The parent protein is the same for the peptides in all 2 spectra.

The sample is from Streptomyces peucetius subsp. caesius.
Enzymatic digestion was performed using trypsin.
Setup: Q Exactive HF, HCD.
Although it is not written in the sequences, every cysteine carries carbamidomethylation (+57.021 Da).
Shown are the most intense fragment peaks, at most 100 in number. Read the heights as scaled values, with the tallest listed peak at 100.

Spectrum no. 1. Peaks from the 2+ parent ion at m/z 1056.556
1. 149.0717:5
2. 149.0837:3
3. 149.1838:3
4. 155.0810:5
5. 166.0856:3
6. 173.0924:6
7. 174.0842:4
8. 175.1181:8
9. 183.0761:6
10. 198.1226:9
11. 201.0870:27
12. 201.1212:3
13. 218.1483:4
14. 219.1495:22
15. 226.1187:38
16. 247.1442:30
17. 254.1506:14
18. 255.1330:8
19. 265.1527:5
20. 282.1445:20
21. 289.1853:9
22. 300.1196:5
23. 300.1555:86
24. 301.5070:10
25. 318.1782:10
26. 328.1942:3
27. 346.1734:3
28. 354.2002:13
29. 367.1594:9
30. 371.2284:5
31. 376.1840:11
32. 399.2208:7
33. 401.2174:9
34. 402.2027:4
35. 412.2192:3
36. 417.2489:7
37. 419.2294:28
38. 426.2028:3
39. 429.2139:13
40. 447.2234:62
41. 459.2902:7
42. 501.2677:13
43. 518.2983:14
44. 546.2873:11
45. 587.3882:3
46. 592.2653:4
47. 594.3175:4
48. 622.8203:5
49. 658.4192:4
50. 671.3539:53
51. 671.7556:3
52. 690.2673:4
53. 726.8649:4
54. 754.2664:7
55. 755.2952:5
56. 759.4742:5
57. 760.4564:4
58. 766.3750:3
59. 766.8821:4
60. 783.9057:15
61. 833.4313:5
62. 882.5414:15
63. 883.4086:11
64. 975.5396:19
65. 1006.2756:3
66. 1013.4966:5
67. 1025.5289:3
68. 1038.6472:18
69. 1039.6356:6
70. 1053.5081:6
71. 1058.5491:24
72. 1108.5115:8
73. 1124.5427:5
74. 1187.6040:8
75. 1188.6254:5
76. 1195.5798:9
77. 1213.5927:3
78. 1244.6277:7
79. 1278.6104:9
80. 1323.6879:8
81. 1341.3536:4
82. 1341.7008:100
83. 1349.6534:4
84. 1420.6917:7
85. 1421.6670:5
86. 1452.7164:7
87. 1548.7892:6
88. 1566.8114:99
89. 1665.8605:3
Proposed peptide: EAVFVPQPGPDSETAKGIAAK (99%)
Annotated peaks:
155.0810 → internal-PG
173.0924 → a2
183.0761 → b2-H2O
198.1226 → internal-PQ-CO
201.0870 → b2
201.1212 → y2-NH3
218.1483 → y2
219.1495 → internal-VF-CO
226.1187 → internal-PQ
247.1442 → internal-VF
282.1445 → b3-H2O
289.1853 → y3
300.1196 → internal-PDS
300.1555 → b3
318.1782 → internal-AVF
367.1594 → internal-PGPD
417.2489 → internal-AVFV
419.2294 → a4
429.2139 → b4-H2O
447.2234 → b4
459.2902 → y5
518.2983 → a5
546.2873 → b5
587.3882 → y6
592.2653 → internal-PQPGPD
594.3175 → y12++
622.8203 → y13++
658.4192 → y7
671.3539 → y14++
726.8649 → y15-NH3++
759.4742 → y8
783.9057 → y16++
833.4313 → y17++
975.5396 → y10
1187.6040 → y12
1244.6277 → y13
1323.6879 → y14-H2O
1341.7008 → y14
1452.7164 → y15-NH3
1548.7892 → y16-H2O
1566.8114 → y16
1665.8605 → y17

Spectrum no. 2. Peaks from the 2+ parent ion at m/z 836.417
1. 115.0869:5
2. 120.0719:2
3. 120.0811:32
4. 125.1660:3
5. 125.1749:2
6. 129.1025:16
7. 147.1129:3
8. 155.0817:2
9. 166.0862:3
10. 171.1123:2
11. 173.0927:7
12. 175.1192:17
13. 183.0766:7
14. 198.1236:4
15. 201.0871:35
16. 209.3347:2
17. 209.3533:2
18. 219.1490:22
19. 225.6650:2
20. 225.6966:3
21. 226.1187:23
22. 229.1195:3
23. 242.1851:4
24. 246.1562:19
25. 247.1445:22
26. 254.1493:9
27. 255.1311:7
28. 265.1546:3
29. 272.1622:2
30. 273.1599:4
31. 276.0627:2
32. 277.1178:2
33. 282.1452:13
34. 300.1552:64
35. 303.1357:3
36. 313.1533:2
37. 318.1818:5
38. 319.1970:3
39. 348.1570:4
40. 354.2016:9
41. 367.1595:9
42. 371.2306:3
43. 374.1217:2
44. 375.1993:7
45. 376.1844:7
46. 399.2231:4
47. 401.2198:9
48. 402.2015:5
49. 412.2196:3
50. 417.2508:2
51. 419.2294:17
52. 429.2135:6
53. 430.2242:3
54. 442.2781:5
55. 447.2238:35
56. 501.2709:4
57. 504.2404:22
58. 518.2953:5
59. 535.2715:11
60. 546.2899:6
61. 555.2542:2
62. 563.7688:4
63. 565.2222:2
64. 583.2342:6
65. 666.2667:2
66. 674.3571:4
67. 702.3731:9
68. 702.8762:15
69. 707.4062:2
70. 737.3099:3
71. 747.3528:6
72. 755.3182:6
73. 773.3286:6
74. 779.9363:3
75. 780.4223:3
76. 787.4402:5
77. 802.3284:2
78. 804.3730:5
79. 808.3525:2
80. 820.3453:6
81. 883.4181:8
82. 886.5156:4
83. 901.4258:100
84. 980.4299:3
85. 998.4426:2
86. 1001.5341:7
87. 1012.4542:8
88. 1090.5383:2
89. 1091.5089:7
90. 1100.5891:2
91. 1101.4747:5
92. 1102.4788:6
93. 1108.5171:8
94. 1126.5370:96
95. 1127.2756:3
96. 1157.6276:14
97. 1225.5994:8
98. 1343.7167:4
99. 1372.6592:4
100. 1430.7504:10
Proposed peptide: EAVFVPQPGPDSETAK (99%)
Annotated peaks:
120.0811 → Imm-F
129.1025 → y1-H2O
147.1129 → y1
155.0817 → internal-PG
171.1123 → internal-AV
173.0927 → a2
183.0766 → b2-H2O
198.1236 → internal-PQ-CO
201.0871 → b2
219.1490 → internal-VF-CO
226.1187 → internal-PQ
247.1445 → internal-VF
272.1622 → a3
282.1452 → b3-H2O
300.1552 → b3
318.1818 → internal-AVF
319.1970 → y3
367.1595 → internal-PGPD
417.2508 → internal-AVFV
419.2294 → a4
429.2135 → b4-H2O
447.2238 → b4
518.2953 → a5
535.2715 → y5
546.2899 → b5
555.2542 → y11-NH3++
563.7688 → y11++
583.2342 → internal-PGPDSE
747.3528 → y7
804.3730 → y8
883.4181 → y9-H2O
901.4258 → y9
1012.4542 → y10-NH3
1108.5171 → y11-H2O
1126.5370 → y11
1225.5994 → y12
Probable co-eluting peptide: IKSSVGVDVIGGNVATR, 2+, precursor 836.47. Ions: y1 175.1192, b2 242.1851, y7 674.3571, y8 787.4402, y9 886.5156, y10 1001.5341, y12 1157.6276, y15 1430.7504

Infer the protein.
Oligoribonuclease (orn, A0ABY6I8E4).

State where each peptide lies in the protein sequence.
EAVFVPQPGPDSETAK (174-189), EAVFVPQPGPDSETAKGIAAK (174-194).

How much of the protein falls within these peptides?
They cover 21 of 200 residues (10%).